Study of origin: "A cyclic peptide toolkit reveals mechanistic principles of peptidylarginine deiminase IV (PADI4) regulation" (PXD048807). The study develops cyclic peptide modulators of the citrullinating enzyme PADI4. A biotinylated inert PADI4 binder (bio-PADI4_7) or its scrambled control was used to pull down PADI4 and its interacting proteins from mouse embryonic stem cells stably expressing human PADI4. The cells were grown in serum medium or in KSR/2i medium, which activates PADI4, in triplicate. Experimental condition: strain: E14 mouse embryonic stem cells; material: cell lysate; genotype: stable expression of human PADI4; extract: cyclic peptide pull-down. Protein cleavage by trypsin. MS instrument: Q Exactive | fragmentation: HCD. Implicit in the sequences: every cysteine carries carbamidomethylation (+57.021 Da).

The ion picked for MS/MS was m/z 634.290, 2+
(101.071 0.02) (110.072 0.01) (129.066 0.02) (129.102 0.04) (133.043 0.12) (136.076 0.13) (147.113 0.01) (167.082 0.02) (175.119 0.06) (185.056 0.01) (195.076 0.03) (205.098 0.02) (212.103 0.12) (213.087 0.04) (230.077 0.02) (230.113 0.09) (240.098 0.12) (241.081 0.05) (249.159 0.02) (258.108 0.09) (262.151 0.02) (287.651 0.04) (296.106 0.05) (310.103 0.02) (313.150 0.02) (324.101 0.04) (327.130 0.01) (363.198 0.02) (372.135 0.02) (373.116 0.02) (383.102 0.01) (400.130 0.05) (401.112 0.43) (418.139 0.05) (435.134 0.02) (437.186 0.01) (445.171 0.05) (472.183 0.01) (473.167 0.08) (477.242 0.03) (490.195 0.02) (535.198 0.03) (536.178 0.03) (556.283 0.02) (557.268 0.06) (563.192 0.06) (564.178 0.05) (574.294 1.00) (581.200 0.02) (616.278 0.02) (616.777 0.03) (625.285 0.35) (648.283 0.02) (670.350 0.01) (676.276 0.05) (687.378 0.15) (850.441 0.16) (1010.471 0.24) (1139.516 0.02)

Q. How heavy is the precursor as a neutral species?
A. Applying (m/z − 1.00728) × 2 yields 1266.565 Da.

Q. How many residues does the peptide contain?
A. The peptide is 10 residues long.

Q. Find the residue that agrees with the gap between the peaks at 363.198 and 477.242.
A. The distance between the peaks is 114.044, which fits the residue mass of asparagine (N), 114.043.

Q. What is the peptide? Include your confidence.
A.
#1 QECYIPNTSR (very high)

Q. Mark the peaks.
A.
mz,ion
101.071,a1
133.043,imm C(cam)
136.076,imm Y
175.119,y1
212.103,int(PN)
230.113,a2
240.098,b2-H2O
241.081,b2-NH3
258.108,b2
262.151,y2
287.651,y5²⁺
296.106,int(CY-CO)
313.150,int(PNT)
324.101,int(CY)
363.198,y3
400.130,b3-H2O
401.112,b3-NH3
418.139,b3
437.186,int(CYI)
477.242,y4
556.283,y5-H2O
557.268,y5-NH3
563.192,b4-H2O
564.178,b4-NH3
574.294,y5
581.200,b4
625.285,precursor-H2O²⁺
670.350,y6-NH3
676.276,b5-H2O
687.378,y6
850.441,y7
1010.471,y8
1139.516,y9

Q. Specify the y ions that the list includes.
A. y1, y2, y3, y4, y5, y6, y7, y8 and y9.

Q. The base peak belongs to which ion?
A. m/z 574.294 is y5: the last 5 residues (PNTSR), charge 1+.